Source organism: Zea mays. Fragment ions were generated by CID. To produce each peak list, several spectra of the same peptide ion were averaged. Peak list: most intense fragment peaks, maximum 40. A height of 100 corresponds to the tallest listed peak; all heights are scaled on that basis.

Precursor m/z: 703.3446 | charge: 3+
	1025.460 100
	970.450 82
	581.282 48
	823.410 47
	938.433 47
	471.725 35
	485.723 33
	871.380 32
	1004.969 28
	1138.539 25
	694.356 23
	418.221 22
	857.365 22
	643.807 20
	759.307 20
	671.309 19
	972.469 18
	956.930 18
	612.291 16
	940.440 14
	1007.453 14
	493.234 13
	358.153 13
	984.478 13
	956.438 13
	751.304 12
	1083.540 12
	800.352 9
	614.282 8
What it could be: {"VPFMHGMGLISDELYEAAK": "very high, 99%"}
Chemical formula: C95H146N22O28S2
Theoretical neutral mass: 2107.0118 Da
Bonds covered: 12 of 18
Stretches of unproven order: F3-H5, G6-M7, E16-K19
Peak identities: 418.22 (y4), 581.28 (y5), 694.36 (y6), 823.41 (y7), 938.43 (y8), 1025.46 (y9), 1138.54 (y10), 956.44 (y17^2), 1004.97 (y18^2), 612.29 (b5), 800.35 (b7), 857.37 (b8), 970.45 (b9), 485.72 (b9^2), 1083.54 (b10), 1007.45 (y9-H2O), 358.15 (int(DEL)), 956.93 (y17^2 isotope)